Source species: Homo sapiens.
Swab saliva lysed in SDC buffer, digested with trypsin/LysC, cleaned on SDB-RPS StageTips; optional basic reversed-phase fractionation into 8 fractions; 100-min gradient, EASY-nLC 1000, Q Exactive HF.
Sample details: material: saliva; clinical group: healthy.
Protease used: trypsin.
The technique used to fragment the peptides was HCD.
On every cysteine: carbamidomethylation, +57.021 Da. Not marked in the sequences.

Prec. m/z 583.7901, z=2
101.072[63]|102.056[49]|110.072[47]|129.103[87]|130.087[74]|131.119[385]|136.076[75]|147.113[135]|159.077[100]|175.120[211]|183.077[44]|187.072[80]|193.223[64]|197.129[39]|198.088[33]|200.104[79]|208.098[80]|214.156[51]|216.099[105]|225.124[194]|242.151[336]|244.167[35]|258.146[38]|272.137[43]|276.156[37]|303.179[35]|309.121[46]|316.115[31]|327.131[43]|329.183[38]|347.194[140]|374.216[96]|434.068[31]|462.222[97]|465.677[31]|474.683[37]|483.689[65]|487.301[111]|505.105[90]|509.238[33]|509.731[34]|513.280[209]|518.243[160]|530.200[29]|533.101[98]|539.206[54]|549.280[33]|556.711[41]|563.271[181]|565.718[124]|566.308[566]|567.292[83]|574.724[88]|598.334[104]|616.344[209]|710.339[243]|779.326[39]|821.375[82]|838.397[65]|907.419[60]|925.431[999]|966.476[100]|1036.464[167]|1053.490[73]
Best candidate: IQSQFTDAQ[Deamidated]K
Estimated confidence: 0.99
Formula: C50H79N13O19; Monoisotopic mass: 1165.5615 Da; Error: +3.5 ppm; Bond coverage: 9 of 9; From protein: Desmoplakin (DSP, P15924); Organism: Homo sapiens; Order not fixed by the main ion series: none
Assignments:
- immonium Q, 101.072
- y1-H2O, 129.103
- y1-NH3, 130.087
- y1, 147.113
- DA-CO internal, 159.077
- DA internal, 187.072
- QS-H2O internal, 198.088
- a2, 214.156
- QS internal, 216.099
- b2-NH3, 225.124
- b2, 242.151
- y2-H2O, 258.146
- y2, 276.156
- DAQ[Deamidated] internal, 316.115
- b3, 329.183
- y3, 347.194
- y4, 462.222
- y9-H2O^2+, 518.243
- y5, 563.271
- y6, 710.339
- y7-NH3, 821.375
- y7, 838.397
- y8-H2O, 907.419
- y8, 925.431
- y9-NH3, 1036.464
- y9, 1053.490